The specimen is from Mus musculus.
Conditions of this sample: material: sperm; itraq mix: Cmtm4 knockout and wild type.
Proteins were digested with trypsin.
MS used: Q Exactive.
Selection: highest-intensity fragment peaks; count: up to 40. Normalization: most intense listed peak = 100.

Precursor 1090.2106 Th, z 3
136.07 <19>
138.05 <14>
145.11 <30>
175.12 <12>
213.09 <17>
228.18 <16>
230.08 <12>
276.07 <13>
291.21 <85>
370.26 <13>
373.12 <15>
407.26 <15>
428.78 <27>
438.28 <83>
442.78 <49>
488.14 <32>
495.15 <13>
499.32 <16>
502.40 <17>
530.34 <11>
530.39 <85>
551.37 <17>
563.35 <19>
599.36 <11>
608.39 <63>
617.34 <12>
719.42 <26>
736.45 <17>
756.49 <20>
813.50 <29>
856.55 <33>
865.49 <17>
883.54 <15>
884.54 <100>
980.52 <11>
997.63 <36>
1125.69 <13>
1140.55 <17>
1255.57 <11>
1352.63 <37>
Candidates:
- [+144.1021]-IK[+144.1021]PEGAIQNNDGLYDPDC[+57.0215]DEQGLFK[+144.1021] 99%
Formula: C134[13C]9H222N35[15N]3O47S | Mass error: +0.5 ppm | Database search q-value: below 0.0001 | Protein: Epithelial cell adhesion molecule (Epcam, Q99JW5) | Measured neutral mass: 3267.610 Da
Annotated peaks:
mz,ion
291.21,y1
438.28,y2
551.37,y3
608.39,y4
736.45,y5
865.49,y6
980.52,y7
1140.55,y8
1255.57,y9
1352.63,y10
530.39,b2
756.49,b4
813.50,b5
407.26,b5^2
884.54,b6
442.78,b6^2
997.63,b7
499.32,b7^2
1125.69,b8
563.35,b8^2
719.42,y5-NH3
502.40,a2
856.55,a6
213.09,internal-DP
230.08,internal-ND
276.07,internal-DC[+57.0215]
370.26,internal-K[+144.1021]P
373.12,internal-PDC[+57.0215]
488.14,internal-DPDC[+57.0215]
136.07,imm Y
145.11,cleaved tag